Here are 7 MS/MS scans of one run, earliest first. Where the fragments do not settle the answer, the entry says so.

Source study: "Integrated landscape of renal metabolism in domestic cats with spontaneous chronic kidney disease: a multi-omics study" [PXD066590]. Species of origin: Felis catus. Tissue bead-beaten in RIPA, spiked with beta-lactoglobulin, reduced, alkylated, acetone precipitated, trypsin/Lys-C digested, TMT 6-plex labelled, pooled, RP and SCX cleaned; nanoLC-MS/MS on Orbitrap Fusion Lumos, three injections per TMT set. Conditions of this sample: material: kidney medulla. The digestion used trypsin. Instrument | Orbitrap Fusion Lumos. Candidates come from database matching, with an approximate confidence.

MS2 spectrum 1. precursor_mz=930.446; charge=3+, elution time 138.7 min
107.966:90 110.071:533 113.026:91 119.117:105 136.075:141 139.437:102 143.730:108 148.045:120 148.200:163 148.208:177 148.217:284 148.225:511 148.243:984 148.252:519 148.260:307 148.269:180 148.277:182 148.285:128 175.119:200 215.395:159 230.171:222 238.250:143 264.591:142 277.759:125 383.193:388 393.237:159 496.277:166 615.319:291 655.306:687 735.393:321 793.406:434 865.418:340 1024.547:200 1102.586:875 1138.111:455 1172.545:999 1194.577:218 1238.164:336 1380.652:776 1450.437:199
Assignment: (+229.16)-YVWDYTDHVWTEVYSPSQQR with an M+1 precursor (prob. 90%)
Elemental formula: C126[13C]4H179N30[15N]O38
Matched intensity: 40%
Fragment matches: {"H immonium": 110.071, "Y immonium": 136.075, "y1": 175.119, "tag ion": 230.171, "b1": 393.237, "y5": 615.319, "b8++": 655.306, "b4": 793.406, "y7": 865.418, "b7": 1172.545, "y10": 1194.577, "y11": 1380.652}

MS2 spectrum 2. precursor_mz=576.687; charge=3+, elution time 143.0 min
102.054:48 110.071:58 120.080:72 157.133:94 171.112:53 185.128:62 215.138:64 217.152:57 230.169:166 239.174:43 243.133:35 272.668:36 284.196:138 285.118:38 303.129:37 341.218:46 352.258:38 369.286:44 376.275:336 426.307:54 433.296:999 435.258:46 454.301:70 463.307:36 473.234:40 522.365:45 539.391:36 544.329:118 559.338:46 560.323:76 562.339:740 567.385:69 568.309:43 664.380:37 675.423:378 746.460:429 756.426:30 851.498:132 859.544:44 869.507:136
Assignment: LGLLGLSNTIALEGK(+229.16) (prob. 99%)
Elemental formula: C75[13C]4H139N18[15N]O23
Matched intensity: 87%
Fragment matches: {"E immonium": 102.054, "internal-IA-CO": 157.133, "b2": 171.112, "internal-IA": 185.128, "internal-TI": 215.138, "y2++": 217.152, "tag ion": 230.169, "internal-LE": 243.133, "y3-H2O++": 272.668, "b3": 284.196, "internal-SNT-H2O": 285.118, "internal-SNT": 303.129, "internal-GLLG": 341.218, "y1": 376.275, "a5": 426.307, "y2": 433.296, "b5": 454.301, "a6": 539.391, "y3-H2O": 544.329, "y3": 562.339, "b6": 567.385, "y4": 675.423, "y5": 746.460, "b9-H2O": 851.498, "y6": 859.544, "b9": 869.507}

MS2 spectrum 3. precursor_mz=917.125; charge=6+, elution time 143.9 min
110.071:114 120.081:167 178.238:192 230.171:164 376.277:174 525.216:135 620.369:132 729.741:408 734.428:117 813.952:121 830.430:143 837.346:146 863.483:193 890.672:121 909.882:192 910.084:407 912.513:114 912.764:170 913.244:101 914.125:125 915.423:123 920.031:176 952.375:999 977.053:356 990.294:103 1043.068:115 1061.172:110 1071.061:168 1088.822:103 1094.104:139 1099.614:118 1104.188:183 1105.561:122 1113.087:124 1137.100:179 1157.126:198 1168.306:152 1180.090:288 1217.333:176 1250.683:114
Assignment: (+229.16)-C(+57.02)C(+57.02)ATDDPPAC(+57.02)YAHVFDEFK(+229.16)PLVEEPHNLVK(+229.16)TNC(+57.02)ELFEK(+229.16) with an M+1 precursor (prob. 80%) or (+229.16)-C(+57.02)C(+57.02)ATDDPPAC(+57.02)YAHVFDEFK(+229.16)PLVEEPHN(+0.98)LVK(+229.16)TNC(+57.02)ELFEK(+229.16) (prob. 10%)
The extra dalton could be deamidation or an isotope peak.
Fragment matches, assuming the first: {"H immonium": 110.071, "F immonium": 120.081, "tag ion": 230.171, "y1": 376.277, "y14+++": 729.741, "y9++": 813.952, "b5": 837.346, "y10++": 863.483, "precursor-NH3^6": 914.125, "y11++": 920.031, "b6": 952.375, "y12++": 977.053, "b23+++": 1061.172, "y14++": 1094.104, "b24+++": 1104.188, "y23+++": 1168.306, "y24+++": 1217.333}

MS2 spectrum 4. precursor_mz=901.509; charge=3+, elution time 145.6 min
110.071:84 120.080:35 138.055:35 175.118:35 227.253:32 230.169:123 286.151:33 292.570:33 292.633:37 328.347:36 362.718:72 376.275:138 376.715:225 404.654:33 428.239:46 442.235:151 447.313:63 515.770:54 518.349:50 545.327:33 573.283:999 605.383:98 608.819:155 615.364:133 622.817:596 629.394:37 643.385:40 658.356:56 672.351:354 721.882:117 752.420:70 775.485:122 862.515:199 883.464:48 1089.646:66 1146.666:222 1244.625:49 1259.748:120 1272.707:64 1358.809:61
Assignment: (+229.16)-ASVAGHMFDVVVIGGGISGLSAAK(+229.16) with an M+1 precursor (prob. 99%)
Elemental formula: C115[13C]8H203N29[15N]2O34S
Matched intensity: 85%
Fragment matches: {"H immonium": 110.071, "F immonium": 120.080, "tag ion": 230.169, "y1": 376.275, "b6++": 376.715, "b7++": 442.235, "y2": 447.313, "b8++": 515.770, "y3": 518.349, "y10++": 545.327, "b9++": 573.283, "y4": 605.383, "b5": 615.364, "b10++": 622.817, "b11++": 672.351, "b12++": 721.882, "b6": 752.420, "y6": 775.485, "y7": 862.515, "b7": 883.464, "y10": 1089.646, "y11": 1146.666, "b10": 1244.625, "y12": 1259.748, "y13": 1358.809}

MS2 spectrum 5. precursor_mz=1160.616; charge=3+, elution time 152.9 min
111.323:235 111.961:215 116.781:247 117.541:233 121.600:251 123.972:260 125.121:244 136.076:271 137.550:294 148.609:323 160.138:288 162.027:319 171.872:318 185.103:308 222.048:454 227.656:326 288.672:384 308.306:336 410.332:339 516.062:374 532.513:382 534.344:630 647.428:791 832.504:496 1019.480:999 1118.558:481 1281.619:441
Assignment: NLREDYLDVYVFGVGPLVNQENINALASK(+229.16) (prob. 60%)
Fragment matches: {"Y immonium": 136.076, "y3": 534.344, "y4": 647.428, "y6": 832.504, "b8": 1019.480, "b9": 1118.558, "b10": 1281.619}

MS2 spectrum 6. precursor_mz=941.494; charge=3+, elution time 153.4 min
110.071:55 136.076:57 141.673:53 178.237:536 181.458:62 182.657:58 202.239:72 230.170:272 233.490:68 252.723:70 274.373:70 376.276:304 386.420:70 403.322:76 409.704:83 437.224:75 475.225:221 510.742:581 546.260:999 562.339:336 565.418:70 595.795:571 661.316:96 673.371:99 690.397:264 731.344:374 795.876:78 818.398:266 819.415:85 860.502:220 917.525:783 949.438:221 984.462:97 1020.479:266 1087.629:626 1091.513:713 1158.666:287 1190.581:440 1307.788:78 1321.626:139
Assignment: (+229.16)-SGWGSGGMAAVMTGALAGIGGIQGEK(+229.16) with an M+1 precursor (prob. 99%)
Elemental formula: C116[13C]8H203N31[15N]2O37S2
Matched intensity: 53%
Fragment matches: {"tag ion": 230.170, "y1": 376.276, "y3": 562.339, "y4-NH3": 673.371, "y4": 690.397, "b7": 818.398, "y6": 860.502, "y7": 917.525, "b8": 949.438, "b9": 1020.479, "y9": 1087.629, "b10": 1091.513, "y10": 1158.666, "b11": 1190.581, "b12": 1321.626}

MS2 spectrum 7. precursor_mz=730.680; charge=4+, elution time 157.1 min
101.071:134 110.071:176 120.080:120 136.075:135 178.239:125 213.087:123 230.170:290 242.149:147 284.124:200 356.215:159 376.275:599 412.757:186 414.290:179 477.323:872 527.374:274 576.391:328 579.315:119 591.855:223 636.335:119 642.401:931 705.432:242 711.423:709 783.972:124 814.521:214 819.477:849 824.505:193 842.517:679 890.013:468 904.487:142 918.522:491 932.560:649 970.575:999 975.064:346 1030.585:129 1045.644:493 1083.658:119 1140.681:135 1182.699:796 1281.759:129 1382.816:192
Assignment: (+229.16)-ALLDSLQLGPDALTVHLINEVTK(+229.16) with an M+1 precursor (prob. 99%)
Elemental formula: C126[13C]8H226N30[15N]2O39
Matched intensity: 92%
Fragment matches: {"Q immonium": 101.071, "H immonium": 110.071, "internal-PD": 213.087, "tag ion": 230.170, "internal-LQ": 242.149, "internal-PDA": 284.124, "y1": 376.275, "b2": 414.290, "y2": 477.323, "b3": 527.374, "y3": 576.391, "y8++": 591.855, "b4": 642.401, "y4": 705.432, "b5-H2O": 711.423, "y12++": 783.972, "a6": 814.521, "y5": 819.477, "b6-H2O": 824.505, "b6": 842.517, "y14++": 890.013, "y15++": 918.522, "y6": 932.560, "b7": 970.575, "y16++": 975.064, "y17-NH3++": 1030.585, "y7": 1045.644, "b8": 1083.658, "b9": 1140.681, "y8": 1182.699, "y9": 1281.759, "y10": 1382.816}